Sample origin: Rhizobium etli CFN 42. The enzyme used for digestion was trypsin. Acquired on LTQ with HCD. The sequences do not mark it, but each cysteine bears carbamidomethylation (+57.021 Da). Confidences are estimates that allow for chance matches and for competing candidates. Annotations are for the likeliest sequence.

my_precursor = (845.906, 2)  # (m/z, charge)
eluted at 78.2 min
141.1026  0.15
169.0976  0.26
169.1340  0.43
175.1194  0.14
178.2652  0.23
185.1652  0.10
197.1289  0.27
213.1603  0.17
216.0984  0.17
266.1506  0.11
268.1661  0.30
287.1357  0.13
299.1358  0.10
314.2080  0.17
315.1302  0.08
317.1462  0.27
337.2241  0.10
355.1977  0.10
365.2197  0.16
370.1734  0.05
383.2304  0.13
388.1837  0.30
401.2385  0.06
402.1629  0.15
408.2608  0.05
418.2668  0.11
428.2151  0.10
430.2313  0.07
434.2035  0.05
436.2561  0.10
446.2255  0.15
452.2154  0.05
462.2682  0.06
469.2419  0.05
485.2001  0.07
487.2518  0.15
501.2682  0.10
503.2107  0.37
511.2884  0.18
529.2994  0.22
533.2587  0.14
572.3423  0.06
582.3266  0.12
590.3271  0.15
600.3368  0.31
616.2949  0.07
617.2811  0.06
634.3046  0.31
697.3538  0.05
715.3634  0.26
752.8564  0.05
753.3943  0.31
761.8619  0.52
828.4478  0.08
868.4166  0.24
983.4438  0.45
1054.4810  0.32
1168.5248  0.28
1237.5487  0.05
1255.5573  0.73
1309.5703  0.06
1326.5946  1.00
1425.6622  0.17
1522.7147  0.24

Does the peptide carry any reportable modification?
No, none.

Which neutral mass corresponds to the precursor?
1689.797 Da, from (m/z − 1.00728) × 2.

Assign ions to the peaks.
141.1026  a(2)
169.0976  b(2)
169.1340  int(PV-CO)
175.1194  y(1)
197.1289  int(PV)
216.0984  int(GAS)
266.1506  b(3)
268.1661  int(APV)
337.2241  a(4)
355.1977  int(PVAS)
365.2197  b(4)
408.2608  a(5)
436.2561  b(5)
462.2682  y(4)
469.2419  int(PVASN)
590.3271  y(6)
752.8564  y(15)-H2O²⁺
753.3943  y(7)
761.8619  y(15)²⁺
868.4166  y(8)
983.4438  y(9)
1054.4810  y(10)
1168.5248  y(11)
1237.5487  y(12)-H2O
1255.5573  y(12)
1309.5703  y(13)-NH3
1326.5946  y(13)
1425.6622  y(14)
1522.7147  y(15)

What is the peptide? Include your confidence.
PAPVASNADDYGASSIR (0.99)

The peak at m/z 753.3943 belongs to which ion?
For m/z 753.3943, the assignment is y(7): the last 7 residues (YGASSIR), charge 1+.

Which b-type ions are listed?
b2, b3, b4 and b5.

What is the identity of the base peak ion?
You are looking at y(13) at m/z 1326.5946, which corresponds to the last 13 residues (ASNADDYGASSIR), charge 1+.

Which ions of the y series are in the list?
y1, y4, y6, y7, y8, y9, y10, y11, y12, y13, y14 and y15.